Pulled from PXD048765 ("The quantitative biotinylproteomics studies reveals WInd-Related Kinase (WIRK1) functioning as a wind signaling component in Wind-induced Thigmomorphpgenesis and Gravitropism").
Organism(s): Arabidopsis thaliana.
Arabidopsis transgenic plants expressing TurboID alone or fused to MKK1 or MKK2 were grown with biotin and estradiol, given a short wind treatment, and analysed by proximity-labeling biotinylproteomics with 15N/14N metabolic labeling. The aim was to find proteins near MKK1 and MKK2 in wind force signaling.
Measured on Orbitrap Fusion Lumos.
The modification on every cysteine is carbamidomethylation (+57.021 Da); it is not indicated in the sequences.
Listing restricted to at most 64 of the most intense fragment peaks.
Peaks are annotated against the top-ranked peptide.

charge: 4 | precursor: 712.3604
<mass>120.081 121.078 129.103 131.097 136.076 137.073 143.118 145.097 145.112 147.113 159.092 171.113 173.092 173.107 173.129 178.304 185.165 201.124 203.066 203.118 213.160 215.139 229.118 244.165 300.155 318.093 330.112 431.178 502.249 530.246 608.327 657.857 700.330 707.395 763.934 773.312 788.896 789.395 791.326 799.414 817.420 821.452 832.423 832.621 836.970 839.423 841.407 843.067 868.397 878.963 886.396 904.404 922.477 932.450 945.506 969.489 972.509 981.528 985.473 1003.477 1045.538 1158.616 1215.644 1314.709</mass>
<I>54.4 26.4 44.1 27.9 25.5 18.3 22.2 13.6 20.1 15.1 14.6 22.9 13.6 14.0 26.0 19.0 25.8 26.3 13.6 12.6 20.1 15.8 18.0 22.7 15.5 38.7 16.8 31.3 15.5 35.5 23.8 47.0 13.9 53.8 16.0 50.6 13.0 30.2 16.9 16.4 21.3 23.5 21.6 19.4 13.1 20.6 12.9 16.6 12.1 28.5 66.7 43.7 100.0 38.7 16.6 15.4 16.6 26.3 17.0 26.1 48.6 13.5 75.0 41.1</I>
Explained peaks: 922.477: y17^2+, 1215.644: y11, 886.396: b8-H2O, 707.395: y13^2+, 773.312: b7-H2O, 1045.538: y9, 657.857: y12^2+, 129.103: y1-H2O, 904.404: b8, 1314.709: y12, 932.450: y8, 318.093: int(SDD), 431.178: int(SDDL), 878.963: y16^2+, 201.124: int(DL-CO), 1003.477: b9, 185.165: int(LV-CO), 608.327: y11^2+, 821.452: y15^2+, 171.113: int(GI), 244.165: y2, 143.118: int(GI-CO), 817.420: y7, 213.160: int(LV), 229.118: int(DL), 985.473: b9-H2O, 791.326: b7, 330.112: b3-H2O, 799.414: y7-H2O, 763.934: y14^2+, 300.155: int(GEL), 502.249: b9^2+, 147.113: y1, 203.066: int(SD), 173.092: a2, 1158.616: y10
Sequence: EAM(ox)EKGELVSDDLVVGIIDEAMNKPK
Match confidence: 99%
Other candidates: none found
Molecular formula: C121H204N30O44S2 | Calculated mass: 2845.4089 Da | Matched intensity: 66% | Backbone bonds with an ion: 15 of 25 | Protein's organism: Arabidopsis thaliana | Stretches of unproven order: E1-E7, E20-K24